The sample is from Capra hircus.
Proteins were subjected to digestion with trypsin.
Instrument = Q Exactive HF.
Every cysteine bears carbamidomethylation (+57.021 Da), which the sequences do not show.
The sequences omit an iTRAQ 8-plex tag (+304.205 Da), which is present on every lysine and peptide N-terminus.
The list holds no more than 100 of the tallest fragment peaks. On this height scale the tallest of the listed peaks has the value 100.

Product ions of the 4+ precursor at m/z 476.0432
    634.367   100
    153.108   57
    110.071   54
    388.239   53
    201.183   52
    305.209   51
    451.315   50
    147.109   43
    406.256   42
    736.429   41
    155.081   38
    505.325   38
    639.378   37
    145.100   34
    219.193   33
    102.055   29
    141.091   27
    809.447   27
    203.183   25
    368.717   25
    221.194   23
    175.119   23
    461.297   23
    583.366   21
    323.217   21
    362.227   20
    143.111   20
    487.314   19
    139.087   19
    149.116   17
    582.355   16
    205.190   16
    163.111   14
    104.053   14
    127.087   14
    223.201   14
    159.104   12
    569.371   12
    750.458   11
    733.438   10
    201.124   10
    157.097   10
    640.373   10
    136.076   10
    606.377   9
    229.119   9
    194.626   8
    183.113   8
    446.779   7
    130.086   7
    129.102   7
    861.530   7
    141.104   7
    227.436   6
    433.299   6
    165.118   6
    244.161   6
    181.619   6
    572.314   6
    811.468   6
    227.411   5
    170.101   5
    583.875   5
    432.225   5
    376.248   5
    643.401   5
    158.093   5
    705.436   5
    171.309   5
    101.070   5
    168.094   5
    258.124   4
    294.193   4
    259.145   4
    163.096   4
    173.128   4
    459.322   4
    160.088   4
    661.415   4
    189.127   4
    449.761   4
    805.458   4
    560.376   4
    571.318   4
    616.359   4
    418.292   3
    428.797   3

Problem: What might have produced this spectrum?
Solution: TVEVKPGMK
Confidence in the match: 99%

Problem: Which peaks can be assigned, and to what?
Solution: 102.055: immonium E, 104.053: immonium M, 305.209: intact tag, 368.717: y4^2+, 406.256: b1, 451.315: y1, 487.314: b2-H2O, 505.325: b2, 582.355: y2, 583.366: b5^2+, 606.377: a3, 616.359: b3-H2O, 634.367: b3, 639.378: y3, 643.401: internal EVK-H2O, 661.415: internal EVK, 705.436: a4, 733.438: b4, 736.429: y4

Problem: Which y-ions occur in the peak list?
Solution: y1, y2, y3 and y4.

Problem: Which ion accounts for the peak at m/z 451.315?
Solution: m/z: 451.315 | Ion: y1 | Description: the last residue (K), charge 1+